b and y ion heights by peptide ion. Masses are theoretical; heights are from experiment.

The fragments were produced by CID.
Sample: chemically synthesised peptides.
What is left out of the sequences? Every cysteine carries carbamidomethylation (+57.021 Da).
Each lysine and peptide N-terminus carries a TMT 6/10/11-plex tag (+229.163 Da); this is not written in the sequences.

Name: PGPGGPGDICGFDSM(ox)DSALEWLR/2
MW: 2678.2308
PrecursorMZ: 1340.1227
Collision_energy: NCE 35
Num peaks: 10
474.282 67 y(3)
595.340 133 b(5)
864.441 999 b(8)
874.478 932 y(7)
977.525 133 b(9)
1137.556 67 b(10)
1223.573 400 y(10)
1456.673 866 b(13)
1805.767 200 b(16)
1815.804 266 y(15)

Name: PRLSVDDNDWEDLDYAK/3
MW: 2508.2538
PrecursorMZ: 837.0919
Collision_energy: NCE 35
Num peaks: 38
342.224 10 b(4)²⁺
376.276 220 y(1)
391.758 30 b(5)²⁺
447.313 200 y(2)
449.271 260 b(6)²⁺
483.324 20 b(2)
506.785 430 b(7)²⁺
541.782 10 y(7)²⁺
563.806 50 b(8)²⁺
610.376 529 y(3)
621.320 999 b(9)²⁺
634.822 10 y(8)²⁺
683.440 50 b(4)
692.335 40 y(9)²⁺
714.359 200 b(10)²⁺
725.403 420 y(4)
749.357 20 y(10)²⁺
778.881 470 b(11)²⁺
782.509 80 b(5)
806.870 110 y(11)²⁺
838.487 10 y(5)
864.384 30 y(12)²⁺
892.936 290 b(13)²⁺
897.536 90 b(6)
913.918 10 y(13)²⁺
950.450 939 b(14)²⁺
953.514 230 y(6)
1012.562 90 b(7)
1013.976 50 y(15)²⁺
1031.981 310 b(15)²⁺
1067.500 240 b(16)²⁺
1082.557 130 y(7)
1126.605 30 b(8)
1241.632 90 b(9)
1268.636 160 y(8)
1427.712 20 b(10)
1497.706 50 y(10)
1612.733 30 y(11)

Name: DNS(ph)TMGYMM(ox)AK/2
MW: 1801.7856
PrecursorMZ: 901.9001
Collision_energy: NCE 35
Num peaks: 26
345.197 432 b(1)
376.276 543 y(1)
444.730 25 y(5)²⁺
447.313 333 y(2)
459.240 210 b(2)
473.240 999 y(6)²⁺
538.761 25 y(7)²⁺
589.284 25 y(8)²⁺
594.348 136 y(3)
626.238 25 b(3)
672.784 382 y(9)²⁺
725.389 308 y(4)
727.286 123 b(4)
729.805 173 y(10)²⁺
858.327 752 b(5)
888.452 99 y(5)
915.348 86 b(6)
945.474 407 y(6)
1076.514 271 y(7)
1078.411 222 b(7)
1177.562 691 y(8)
1209.452 136 b(8)
1344.560 49 y(9)
1356.487 99 b(9)
1427.524 197 b(10)
1458.603 271 y(10)

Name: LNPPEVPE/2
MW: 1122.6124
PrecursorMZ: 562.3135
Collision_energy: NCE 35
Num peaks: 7
245.113 639 y(2)
344.182 30 y(3)
457.297 60 b(2)
667.330 40 y(6)
780.445 50 b(5)
781.373 20 y(7)
879.514 999 b(6)